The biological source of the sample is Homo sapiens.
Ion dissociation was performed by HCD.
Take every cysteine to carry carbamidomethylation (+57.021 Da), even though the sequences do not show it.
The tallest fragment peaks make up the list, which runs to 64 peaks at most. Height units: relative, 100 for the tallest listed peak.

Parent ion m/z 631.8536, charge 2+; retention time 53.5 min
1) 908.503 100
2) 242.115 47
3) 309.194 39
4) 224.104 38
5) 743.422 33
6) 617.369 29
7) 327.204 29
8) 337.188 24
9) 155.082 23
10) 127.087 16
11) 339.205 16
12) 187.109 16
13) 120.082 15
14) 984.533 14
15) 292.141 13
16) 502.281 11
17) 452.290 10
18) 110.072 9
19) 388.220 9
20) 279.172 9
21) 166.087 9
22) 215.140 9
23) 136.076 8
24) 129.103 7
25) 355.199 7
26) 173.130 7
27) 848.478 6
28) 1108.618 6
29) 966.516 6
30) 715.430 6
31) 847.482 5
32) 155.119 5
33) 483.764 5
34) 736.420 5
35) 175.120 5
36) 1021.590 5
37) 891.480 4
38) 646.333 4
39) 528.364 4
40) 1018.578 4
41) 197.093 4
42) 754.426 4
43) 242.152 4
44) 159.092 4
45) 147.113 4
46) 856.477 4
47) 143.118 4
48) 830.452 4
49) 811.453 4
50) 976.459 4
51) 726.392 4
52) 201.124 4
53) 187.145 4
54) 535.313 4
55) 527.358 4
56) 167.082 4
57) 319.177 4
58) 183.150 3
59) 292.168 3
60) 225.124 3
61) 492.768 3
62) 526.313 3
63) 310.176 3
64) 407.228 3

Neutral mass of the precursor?
It comes to 1261.693 Da, via (m/z − 1.00728) × 2.

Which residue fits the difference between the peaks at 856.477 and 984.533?
The difference is 128.056, which corresponds to glutamine (Q), residue mass 128.059.

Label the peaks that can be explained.
* 110.072 = immonium H
* 120.082 = immonium F
* 127.087 = a2
* 155.082 = b2
* 166.087 = y1
* 173.130 = int. SI-CO
* 201.124 = int. SI
* 224.104 = b3-H2O
* 242.115 = b3
* 242.152 = int. LQ
* 279.172 = y2
* 292.141 = int. PGH
* 327.204 = a4
* 337.188 = b4-H2O
* 339.205 = int. PLQ
* 355.199 = b4
* 407.228 = y3
* 452.290 = int. PLQL
* 483.764 = b10-H2O++
* 492.768 = b10++
* 502.281 = int. PGHPL
* 617.369 = y5
* 646.333 = b7
* 754.426 = y6
* 811.453 = y7
* 856.477 = b9
* 891.480 = y8-NH3
* 908.503 = y8
* 966.516 = b10-H2O
* 984.533 = b10
* 1021.590 = y9
* 1108.618 = y10

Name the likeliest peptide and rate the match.
* GPSIPGHPLQLF, 0.99